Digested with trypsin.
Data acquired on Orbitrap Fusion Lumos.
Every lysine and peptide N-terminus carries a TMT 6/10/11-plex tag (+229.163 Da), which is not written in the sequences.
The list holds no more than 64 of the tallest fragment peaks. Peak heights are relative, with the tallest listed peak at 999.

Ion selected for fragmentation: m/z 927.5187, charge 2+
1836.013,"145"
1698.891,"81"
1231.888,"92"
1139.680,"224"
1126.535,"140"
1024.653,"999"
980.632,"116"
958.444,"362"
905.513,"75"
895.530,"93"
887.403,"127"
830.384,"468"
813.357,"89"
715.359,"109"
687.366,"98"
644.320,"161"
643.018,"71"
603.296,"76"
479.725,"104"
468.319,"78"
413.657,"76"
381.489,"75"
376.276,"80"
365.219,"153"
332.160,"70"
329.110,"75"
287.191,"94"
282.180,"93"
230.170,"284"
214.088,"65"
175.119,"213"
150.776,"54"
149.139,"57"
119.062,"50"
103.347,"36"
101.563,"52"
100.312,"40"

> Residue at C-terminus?
The residue is arginine (R).

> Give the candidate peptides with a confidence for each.
GNENAN(deam)GAPAITLLIR
How sure: very strong, 99%

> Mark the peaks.
ion	m/z
y1	175.119
intact tag	230.170
int. PAI	282.180
b1	287.191
b4	644.320
a5	687.366
b5	715.359
b6-NH3	813.357
b6	830.384
b7	887.403
b8	958.444
y10	1024.653
b10	1126.535
y11	1139.680

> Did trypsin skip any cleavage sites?
None present.